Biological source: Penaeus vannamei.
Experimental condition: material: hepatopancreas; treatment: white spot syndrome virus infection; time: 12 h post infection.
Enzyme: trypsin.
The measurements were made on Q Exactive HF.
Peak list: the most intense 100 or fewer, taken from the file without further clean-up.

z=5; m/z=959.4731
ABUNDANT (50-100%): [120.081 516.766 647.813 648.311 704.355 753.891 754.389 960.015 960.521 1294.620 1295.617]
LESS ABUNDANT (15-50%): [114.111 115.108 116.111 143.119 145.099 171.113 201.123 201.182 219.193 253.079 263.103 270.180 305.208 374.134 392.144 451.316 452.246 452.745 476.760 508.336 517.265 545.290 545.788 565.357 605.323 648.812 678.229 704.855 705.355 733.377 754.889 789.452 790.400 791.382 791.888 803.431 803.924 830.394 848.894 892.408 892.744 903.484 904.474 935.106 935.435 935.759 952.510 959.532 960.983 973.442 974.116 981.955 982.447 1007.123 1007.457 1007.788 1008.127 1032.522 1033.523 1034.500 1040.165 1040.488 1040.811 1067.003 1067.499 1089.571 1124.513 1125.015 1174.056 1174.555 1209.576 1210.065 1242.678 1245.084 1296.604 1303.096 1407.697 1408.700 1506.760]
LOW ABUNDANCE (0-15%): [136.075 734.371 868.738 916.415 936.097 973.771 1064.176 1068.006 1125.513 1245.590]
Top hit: [+304.2054]-GNEQGLEFDLVVAVTDGAADAAVDGLHENTEFN[+0.9840]HYGSHGK[+304.2054] (confidence 98%)
Formula: C194[13C]14H314N56[15N]2O72
Theoretical neutral mass: 4792.3102 Da
Cleavages seen: 14 of 39
Neutral mass: 4792.329 Da
Stretches of unproven order: G1-E3, F8-D9, V12-N29, T30-N33, G36-H38
Annotated peaks:
114.111 → reporter ion
115.108 → reporter ion
116.111 → reporter ion
136.075 → Y immonium
270.180 → internal VVA
374.134 → internal EFD-H2O
392.144 → internal EFD
451.316 → y1
476.760 → y6^2
508.336 → y2
545.290 → y7^2
545.788 → y7^2 M+1
605.323 → b3
733.377 → b4
789.452 → y5
790.400 → b5
791.382 → y11^2
791.888 → y11^2 M+1
903.484 → b6
952.510 → y6
1032.522 → b7
1033.523 → b7 M+1
1089.571 → y7
1294.620 → b9
1295.617 → b9 M+1
1407.697 → b10
1408.700 → b10 M+1
1506.760 → b11